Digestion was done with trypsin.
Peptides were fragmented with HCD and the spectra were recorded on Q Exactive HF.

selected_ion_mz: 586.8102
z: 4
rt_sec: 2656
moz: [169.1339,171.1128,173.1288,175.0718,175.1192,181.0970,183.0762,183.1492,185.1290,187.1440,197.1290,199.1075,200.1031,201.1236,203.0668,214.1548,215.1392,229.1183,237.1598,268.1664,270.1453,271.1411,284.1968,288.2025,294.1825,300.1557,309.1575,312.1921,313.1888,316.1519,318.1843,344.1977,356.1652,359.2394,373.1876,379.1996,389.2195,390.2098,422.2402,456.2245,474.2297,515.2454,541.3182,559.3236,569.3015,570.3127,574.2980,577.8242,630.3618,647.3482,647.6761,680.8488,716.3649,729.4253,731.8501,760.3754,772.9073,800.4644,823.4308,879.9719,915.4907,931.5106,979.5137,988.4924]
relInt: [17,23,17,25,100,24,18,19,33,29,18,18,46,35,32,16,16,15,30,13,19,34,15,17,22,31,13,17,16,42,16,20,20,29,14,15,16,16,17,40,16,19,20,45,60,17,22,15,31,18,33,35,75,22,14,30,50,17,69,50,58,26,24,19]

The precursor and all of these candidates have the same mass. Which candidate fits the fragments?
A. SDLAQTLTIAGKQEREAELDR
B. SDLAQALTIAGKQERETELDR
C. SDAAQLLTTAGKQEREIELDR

Choice B (SDLAQALTIAGKQERETELDR).

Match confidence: 0.99
Ion assignments:
175.1192  y1
680.8488  y11^2+
716.3649  y12^2+
772.9073  y13^2+
823.4308  y14^2+
879.9719  y15^2+
915.4907  y16^2+
979.5137  y17^2+
203.0668  b2
316.1519  b3
515.2454  b5
175.0718  a2
271.1411  internal AQA
300.1557  internal DLA
313.1888  internal LAQ